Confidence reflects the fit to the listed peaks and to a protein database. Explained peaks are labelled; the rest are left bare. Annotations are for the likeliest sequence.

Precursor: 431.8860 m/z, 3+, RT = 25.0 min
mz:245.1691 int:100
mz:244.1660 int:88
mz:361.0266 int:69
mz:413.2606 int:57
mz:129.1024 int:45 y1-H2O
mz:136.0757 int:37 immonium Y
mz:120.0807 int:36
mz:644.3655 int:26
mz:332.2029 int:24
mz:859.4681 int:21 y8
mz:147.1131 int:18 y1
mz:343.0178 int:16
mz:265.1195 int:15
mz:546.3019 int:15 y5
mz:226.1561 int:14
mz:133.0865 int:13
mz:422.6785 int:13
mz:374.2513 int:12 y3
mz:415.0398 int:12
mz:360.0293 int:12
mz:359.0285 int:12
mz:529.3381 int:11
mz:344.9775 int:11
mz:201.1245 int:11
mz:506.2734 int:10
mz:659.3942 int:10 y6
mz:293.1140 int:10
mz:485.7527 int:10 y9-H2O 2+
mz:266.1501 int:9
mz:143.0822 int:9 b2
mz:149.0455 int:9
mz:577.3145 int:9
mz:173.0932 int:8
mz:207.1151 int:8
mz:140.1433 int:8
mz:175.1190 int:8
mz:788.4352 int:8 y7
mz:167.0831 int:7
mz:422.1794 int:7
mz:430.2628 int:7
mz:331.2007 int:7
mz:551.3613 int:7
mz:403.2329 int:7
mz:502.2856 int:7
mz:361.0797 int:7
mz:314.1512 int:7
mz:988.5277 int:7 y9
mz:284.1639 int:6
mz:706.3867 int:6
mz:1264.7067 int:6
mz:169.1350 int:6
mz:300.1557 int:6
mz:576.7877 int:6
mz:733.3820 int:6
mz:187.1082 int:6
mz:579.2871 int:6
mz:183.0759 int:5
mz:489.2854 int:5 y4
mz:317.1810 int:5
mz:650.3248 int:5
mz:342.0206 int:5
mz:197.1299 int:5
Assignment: AAYEAELGDARK
Posterior probability: 99%
Lower-ranked matches: nothing close
Elemental formula: C55H88N16O20; Precursor mass error: +0.1 ppm; Intensity explained: 21%; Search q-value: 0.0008; Source protein: Prelamin-A/C (LMNA, P02545); Position in protein: 79-90; Precursor neutral mass: 1292.636 Da

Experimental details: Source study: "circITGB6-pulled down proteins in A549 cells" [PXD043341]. The analysed material came from Homo sapiens. Experimental condition: strain: A549; material: cell lysate pull-down eluate. Protease: trypsin. Fragment spectra were generated by HCD and measured on Q Exactive.